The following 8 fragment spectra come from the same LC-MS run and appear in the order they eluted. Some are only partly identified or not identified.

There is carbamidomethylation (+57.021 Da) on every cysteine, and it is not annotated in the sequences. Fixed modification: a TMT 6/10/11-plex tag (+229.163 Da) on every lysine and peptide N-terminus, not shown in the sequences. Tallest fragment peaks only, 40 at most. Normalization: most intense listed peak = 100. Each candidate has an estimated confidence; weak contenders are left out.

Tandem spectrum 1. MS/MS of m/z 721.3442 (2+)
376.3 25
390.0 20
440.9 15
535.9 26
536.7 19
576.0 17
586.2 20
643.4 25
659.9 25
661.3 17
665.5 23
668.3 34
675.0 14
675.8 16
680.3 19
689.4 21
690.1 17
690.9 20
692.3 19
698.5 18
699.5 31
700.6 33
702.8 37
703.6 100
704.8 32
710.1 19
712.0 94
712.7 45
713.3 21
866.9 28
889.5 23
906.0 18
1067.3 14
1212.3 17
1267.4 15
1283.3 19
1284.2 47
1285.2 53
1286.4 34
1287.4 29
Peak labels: y1 = 376.3, y3 = 665.5, b6-17 = 889.5, precursor-18^2 = 712.0
Proposed sequence: CGENSECK
Match probability: 0.75
Other contenders: something unlisted - 0.25

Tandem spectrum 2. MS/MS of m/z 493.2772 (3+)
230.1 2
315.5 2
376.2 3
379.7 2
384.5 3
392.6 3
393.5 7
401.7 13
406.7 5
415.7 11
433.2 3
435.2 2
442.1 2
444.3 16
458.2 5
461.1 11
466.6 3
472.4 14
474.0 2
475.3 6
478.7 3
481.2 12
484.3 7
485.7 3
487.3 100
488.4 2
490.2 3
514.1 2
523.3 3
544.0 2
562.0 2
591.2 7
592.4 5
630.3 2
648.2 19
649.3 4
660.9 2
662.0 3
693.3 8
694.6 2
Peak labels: y1 = 376.2, y2 = 433.2, y3 = 490.2, y4 = 591.2, y5 = 648.2, b4 = 693.3, b5^2 = 415.7, b6^2 = 444.3, b8^2 = 523.3, precursor-18^3 = 487.3, y5 13C = 649.3
Proposed sequence: YAQTHGTGGK
Match probability: 0.95
Calculated monoisotopic mass: 1476.8091 Da | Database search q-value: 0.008 | Protein match: Methionine synthase (Mtr, A6H5Y3) | Taxon: Mus musculus

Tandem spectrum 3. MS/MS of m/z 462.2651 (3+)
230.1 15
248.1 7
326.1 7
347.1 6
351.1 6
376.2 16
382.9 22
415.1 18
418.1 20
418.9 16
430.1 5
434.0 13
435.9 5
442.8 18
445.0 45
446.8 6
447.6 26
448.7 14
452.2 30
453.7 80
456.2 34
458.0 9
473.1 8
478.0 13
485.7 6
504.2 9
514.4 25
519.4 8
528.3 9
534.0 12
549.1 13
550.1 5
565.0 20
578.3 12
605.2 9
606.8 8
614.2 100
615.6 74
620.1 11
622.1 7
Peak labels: no assignments
Proposed sequence: no reliable match

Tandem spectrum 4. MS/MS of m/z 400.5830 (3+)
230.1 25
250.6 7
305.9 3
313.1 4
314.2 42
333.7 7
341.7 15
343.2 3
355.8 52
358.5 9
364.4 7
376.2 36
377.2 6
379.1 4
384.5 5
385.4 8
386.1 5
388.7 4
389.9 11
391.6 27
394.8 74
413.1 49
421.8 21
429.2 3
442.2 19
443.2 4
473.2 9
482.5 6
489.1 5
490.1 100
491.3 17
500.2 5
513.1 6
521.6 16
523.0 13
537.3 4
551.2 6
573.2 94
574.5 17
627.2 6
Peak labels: no assignments
Proposed sequence: unassigned

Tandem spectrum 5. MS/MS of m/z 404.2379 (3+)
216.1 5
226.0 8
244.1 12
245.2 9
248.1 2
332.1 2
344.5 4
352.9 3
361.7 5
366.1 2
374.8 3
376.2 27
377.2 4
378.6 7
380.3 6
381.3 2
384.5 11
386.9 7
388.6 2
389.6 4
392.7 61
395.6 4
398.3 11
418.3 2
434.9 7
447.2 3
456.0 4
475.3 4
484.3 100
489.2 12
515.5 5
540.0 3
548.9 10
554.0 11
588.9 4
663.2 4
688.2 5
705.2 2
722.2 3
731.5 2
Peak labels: no assignments
Proposed sequence: no reliable match

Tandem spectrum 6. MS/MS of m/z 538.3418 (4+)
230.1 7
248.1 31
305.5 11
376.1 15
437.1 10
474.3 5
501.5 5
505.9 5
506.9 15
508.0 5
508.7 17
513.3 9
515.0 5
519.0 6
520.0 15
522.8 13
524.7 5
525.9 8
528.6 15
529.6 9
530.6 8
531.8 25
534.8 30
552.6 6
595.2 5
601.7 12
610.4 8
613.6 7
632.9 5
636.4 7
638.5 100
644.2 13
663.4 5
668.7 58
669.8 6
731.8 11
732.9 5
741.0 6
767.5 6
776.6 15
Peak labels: no assignments
Proposed sequence: no reliable match

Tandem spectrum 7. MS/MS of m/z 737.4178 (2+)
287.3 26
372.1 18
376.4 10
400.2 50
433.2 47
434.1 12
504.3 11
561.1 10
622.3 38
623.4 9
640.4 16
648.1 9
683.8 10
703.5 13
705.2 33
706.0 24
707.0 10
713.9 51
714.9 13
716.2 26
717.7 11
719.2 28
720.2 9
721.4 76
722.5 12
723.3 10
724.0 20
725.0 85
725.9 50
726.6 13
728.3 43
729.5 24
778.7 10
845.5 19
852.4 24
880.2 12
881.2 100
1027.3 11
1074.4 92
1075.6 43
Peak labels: y6 = 622.3, y7^2 = 376.4, y8 = 880.2, y10 = 1074.4, b1 = 287.3, b2 = 400.2, b5 = 723.3, b6 = 852.4, b5-18 = 705.2, a2 = 372.1, precursor-18^2 = 728.3, y6 13C = 623.4, y10 13C = 1075.6
Proposed sequence: GIPPEEPGVPPR
Match probability: 0.90
Calculated monoisotopic mass: 1472.8190 Da | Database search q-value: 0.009 | Protein match: Protein PRRC2A (Prrc2a, Q7TSC1) | Taxon: Mus musculus

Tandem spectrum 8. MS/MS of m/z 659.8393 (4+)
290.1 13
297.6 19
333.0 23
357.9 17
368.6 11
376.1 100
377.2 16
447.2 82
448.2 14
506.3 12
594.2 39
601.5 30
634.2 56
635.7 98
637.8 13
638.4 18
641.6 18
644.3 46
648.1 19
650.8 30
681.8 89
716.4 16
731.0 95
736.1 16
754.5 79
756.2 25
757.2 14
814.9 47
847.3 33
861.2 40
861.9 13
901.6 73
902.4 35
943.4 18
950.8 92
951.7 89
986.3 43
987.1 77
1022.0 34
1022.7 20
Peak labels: no assignments
Proposed sequence: none found

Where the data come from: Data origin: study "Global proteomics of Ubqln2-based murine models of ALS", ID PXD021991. Species listed for the study: Homo sapiens and Mus musculus. The study asks how loss or mutation of the proteasome shuttle UBQLN2, linked to familial ALS/FTD, changes the proteome of mouse neural tissue. This dataset is one TMT10-plex of hippocampus from Ubqln2 knockout and wild-type littermate male mice. It was split into 12 high-pH reversed-phase fractions, each analysed by SPS-MS3. Sample details: material: hippocampus; tmt channels: Ubqln2 knockout and wild type littermates mixed; method: TMT10-plex SPS-MS3, Orbitrap Fusion; fraction: 7. The digesting enzyme was trypsin. Which fragmentation method? CID. Low-resolution MS/MS; allow 0.5 m/z on fragment masses.